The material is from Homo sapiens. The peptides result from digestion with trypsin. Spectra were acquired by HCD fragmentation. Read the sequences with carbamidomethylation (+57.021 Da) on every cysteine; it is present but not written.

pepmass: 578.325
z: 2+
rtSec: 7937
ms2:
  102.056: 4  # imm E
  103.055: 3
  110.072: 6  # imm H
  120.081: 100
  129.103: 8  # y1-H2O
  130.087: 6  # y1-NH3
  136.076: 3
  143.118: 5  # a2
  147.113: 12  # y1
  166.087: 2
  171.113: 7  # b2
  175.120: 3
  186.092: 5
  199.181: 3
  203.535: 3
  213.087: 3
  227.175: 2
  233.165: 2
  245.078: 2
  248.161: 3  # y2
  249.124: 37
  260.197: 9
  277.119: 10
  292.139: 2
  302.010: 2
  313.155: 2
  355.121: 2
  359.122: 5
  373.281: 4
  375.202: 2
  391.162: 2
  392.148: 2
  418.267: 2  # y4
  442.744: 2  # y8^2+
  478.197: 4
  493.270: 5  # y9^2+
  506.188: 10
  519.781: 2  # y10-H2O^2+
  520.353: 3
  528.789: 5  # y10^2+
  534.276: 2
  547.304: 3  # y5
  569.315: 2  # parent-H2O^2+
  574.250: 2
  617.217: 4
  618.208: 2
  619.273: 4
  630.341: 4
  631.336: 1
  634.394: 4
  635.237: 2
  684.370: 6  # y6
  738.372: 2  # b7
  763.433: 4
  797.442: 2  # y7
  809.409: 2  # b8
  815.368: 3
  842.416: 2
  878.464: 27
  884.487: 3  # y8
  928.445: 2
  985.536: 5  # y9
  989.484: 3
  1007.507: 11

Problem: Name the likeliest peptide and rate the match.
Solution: VATSIHEAVTK, probability 99%

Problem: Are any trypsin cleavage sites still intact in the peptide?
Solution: None were missed.

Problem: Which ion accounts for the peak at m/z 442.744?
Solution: The peak at m/z 442.744 belongs to y8^2+, i.e. the last 8 residues (SIHEAVTK), charge 2+.

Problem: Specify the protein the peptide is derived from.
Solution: Aspartate aminotransferase, cytoplasmic (GOT1, P17174), residues 401 to 411.